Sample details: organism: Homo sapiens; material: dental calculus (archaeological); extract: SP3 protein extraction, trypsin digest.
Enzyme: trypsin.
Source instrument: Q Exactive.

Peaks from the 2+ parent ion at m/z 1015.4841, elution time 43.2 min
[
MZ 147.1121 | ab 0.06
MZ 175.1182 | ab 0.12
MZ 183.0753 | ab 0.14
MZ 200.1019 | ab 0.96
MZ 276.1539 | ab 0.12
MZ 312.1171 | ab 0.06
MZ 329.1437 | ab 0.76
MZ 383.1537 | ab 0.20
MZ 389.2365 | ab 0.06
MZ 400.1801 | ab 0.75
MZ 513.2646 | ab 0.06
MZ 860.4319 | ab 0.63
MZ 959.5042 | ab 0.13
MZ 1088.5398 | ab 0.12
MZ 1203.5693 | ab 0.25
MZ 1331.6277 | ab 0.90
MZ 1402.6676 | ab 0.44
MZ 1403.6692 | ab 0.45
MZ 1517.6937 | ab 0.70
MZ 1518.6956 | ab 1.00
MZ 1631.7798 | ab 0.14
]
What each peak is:
y15 M+1 1518.6956
b2 200.1019
y13 1331.6277
b3 329.1437
b4 400.1801
y15 1517.6937
y8 860.4319
y14 M+1 1403.6692
y14 1402.6676
y11 1203.5693
b4-NH3 383.1537
b2-NH3 183.0753
y9 959.5042
y10 1088.5398
y2 276.1539
y3 389.2365
b5 513.2646
b3-NH3 312.1171
y1 147.1121
Match: AQEAIDAGADEVGGDELIEK
Match confidence: 99%
Other candidates: -
Elemental formula: C84H136N22O36; Monoisotopic mass: 2028.9488 Da; Precursor error: +2.4 ppm; Backbone bonds with an ion: 13 of 19; Neutral mass: 2028.954 Da